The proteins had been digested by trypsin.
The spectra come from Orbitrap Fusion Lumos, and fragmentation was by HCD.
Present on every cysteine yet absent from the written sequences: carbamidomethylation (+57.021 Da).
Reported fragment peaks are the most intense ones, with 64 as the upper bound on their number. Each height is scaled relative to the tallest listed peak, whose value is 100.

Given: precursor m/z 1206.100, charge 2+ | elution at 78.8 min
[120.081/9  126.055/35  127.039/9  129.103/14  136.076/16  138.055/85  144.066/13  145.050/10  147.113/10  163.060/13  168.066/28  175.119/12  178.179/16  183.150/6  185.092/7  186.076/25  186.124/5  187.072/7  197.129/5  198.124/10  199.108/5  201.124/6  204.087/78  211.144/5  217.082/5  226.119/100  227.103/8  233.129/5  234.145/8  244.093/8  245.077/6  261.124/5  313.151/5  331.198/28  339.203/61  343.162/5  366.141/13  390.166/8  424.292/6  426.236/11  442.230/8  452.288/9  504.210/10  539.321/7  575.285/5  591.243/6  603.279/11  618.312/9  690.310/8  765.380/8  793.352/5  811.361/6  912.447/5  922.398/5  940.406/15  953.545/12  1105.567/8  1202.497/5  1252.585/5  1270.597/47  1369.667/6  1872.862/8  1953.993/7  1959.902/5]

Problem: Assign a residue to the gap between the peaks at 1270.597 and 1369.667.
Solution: It works out to 99.070, which fits valine (V) (residue mass 99.068).

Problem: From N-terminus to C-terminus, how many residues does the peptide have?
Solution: 22 residues in total.

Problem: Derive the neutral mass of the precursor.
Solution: It is 2410.185 Da, since (m/z − 1.00728) × 2 gives that value.

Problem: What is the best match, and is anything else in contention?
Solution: PQIISPYENVPSSSFFSAEPSK
Match confidence: near certain, 99%
Not ruled out: none found

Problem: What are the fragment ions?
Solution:
226.119 → b(2)
339.203 → b(3)
1270.597 → y(12)
331.198 → y(3)
136.076 → Y immonium
129.103 → y(1)-H2O
603.279 → int PYENV
198.124 → a(2)
147.113 → y(1)
504.210 → int PYEN
452.288 → b(4)
618.312 → y(6)
120.081 → F immonium
442.230 → y(4)-H2O
390.166 → int PYE
234.145 → y(2)
1872.862 → y(17)
765.380 → y(7)
539.321 → b(5)
1369.667 → y(13)
424.292 → a(4)
1252.585 → y(12)-H2O
343.162 → int ENV
1959.902 → y(18)
912.447 → y(8)

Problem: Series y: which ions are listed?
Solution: y1, y2, y3, y6, y7, y8, y12, y13, y17 and y18.